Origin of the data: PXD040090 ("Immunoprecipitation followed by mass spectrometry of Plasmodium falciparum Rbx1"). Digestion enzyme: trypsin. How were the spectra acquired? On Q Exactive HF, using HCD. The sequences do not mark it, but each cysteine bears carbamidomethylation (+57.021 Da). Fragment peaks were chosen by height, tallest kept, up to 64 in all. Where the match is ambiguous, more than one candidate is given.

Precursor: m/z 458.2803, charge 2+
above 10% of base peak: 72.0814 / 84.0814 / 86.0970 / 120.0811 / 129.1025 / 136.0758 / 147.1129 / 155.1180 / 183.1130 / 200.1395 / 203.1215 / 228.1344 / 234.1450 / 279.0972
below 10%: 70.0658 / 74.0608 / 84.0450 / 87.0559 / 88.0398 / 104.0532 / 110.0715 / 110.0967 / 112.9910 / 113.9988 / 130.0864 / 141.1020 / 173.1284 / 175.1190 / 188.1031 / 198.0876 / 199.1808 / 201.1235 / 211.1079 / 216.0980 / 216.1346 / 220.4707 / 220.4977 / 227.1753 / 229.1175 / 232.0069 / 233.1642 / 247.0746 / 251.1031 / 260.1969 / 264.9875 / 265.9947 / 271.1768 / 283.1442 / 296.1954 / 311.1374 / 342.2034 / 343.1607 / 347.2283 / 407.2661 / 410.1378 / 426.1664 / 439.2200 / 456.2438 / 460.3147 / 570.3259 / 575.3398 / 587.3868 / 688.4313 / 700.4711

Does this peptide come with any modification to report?
No.

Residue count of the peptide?
A total of 8 residues.

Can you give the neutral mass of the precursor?
Subtract 1.00728 from the m/z and multiply the result by 2: 914.546 Da.

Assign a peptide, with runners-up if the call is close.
{"LNIDIISK": "firm"}

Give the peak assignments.
imm(K-NH3) 84.08
imm(L/I) 86.10
imm(N) 87.06
imm(D) 88.04
y1-H2O 129.10
y1-NH3 130.09
y1 147.11
a2 200.14
b2-NH3 211.11
y2-H2O 216.13
b2 228.13
y2 234.15
internal-IDI 342.20
internal-NID 343.16
y3 347.23
b4-NH3 439.22
b4 456.24
y4 460.31
y5 575.34
y6 688.43

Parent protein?
Uncharacterized protein (PF3D7_0706500, C0H4L6), residues 611 to 618.